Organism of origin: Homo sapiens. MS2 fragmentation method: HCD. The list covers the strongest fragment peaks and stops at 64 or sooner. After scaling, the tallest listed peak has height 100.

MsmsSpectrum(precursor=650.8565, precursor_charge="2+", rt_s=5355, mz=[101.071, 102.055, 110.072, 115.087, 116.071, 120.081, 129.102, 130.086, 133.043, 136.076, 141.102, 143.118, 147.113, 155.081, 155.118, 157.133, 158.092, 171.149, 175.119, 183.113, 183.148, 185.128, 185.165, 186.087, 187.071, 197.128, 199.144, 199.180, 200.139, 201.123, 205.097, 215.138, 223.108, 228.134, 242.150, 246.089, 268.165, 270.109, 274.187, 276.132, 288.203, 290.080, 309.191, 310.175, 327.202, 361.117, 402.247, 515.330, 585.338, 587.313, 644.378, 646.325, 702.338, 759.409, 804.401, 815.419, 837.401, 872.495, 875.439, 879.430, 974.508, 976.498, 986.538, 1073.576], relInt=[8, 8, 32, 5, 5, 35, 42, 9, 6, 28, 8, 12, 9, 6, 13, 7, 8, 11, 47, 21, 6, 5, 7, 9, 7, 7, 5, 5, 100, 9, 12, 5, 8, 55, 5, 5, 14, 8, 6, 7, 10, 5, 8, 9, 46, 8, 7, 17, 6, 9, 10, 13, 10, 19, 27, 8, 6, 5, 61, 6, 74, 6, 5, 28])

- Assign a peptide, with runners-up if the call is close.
  NLVVAC[+57.0215]EIQVR
Conf.: firm, 99%

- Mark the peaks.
  m/z 101.071: immonium Q
m/z 102.055: immonium E
m/z 133.043: immonium C(cam)
m/z 158.092: y1-NH3
m/z 171.149: int VV-CO
m/z 175.119: y1
m/z 199.144: int VV
m/z 200.139: a2
m/z 228.134: b2
m/z 242.150: int IQ
m/z 274.187: y2
m/z 290.080: int C[+57.0215]E
m/z 309.191: b3-H2O
m/z 310.175: b3-NH3
m/z 327.202: b3
m/z 361.117: int AC[+57.0215]E
m/z 402.247: y3
m/z 515.330: y4
m/z 644.378: y5
m/z 804.401: y6
m/z 875.439: y7
m/z 974.508: y8
m/z 1073.576: y9